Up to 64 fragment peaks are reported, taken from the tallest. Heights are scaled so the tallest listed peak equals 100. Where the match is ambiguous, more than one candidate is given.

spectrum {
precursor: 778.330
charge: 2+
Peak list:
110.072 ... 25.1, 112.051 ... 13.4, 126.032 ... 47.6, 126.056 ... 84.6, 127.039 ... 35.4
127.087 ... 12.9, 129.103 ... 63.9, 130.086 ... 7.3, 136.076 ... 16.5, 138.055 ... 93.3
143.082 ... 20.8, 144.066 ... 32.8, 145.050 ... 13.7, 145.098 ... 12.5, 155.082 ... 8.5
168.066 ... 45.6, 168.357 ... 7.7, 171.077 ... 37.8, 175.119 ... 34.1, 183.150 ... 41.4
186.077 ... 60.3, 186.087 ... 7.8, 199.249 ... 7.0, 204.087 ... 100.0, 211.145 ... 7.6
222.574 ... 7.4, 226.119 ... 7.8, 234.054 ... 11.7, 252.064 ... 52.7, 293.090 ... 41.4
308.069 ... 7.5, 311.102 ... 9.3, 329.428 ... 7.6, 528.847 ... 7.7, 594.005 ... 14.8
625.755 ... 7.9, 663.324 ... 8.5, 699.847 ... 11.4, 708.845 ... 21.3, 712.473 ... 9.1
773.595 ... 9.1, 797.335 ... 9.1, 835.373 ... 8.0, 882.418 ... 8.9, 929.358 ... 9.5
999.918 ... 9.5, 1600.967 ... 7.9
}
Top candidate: unidentified

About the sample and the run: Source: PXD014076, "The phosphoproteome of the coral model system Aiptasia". Material from Exaiptasia diaphana was analysed. Sample conditions: material: whole anemones; extract: TiO2 phosphopeptide enrichment after high pH fractionation. Digestion: trypsin. Note that fragments of known charge are reported as if singly charged.